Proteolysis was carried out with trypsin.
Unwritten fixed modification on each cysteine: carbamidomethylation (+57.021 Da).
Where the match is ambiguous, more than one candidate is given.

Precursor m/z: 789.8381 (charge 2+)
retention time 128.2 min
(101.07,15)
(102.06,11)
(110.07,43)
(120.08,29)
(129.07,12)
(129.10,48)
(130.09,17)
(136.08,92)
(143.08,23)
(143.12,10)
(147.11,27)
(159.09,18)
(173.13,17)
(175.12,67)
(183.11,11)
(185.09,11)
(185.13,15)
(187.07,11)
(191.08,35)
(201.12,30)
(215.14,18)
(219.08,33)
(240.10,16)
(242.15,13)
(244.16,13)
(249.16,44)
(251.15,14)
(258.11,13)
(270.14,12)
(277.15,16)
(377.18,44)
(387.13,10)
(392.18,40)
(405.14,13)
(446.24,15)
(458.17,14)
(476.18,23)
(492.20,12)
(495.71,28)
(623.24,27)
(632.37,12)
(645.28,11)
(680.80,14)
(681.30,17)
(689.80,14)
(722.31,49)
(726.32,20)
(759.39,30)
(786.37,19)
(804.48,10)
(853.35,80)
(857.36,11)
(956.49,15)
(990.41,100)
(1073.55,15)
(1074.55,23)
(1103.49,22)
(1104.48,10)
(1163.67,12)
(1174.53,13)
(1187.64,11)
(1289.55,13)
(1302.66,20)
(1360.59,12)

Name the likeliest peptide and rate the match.
1) AM[Oxidation]ADALHMVMDSDR (confident)

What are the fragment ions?
990.41	y8
853.35	y7
175.12	y1
722.31	y6
377.18	y3
110.07	H immonium
191.08	a2
219.08	b2
495.71	y8++
623.24	y5
476.18	b5
1103.49	y9
726.32	b7
681.30	y12++ M+1
185.13	internal AL
680.80	y12++
251.15	internal LH
458.17	b5-H2O
1174.53	y10
258.11	internal ADA
405.14	b4
492.20	y4
1360.59	y12
645.28	y11++
857.36	b8
187.07	internal AD
387.13	b4-H2O

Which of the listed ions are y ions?
y1, y3, y4, y5, y6, y7, y8, y9, y10, y11 and y12.

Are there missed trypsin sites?
None present.

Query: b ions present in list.
b2, b4, b5, b7 and b8.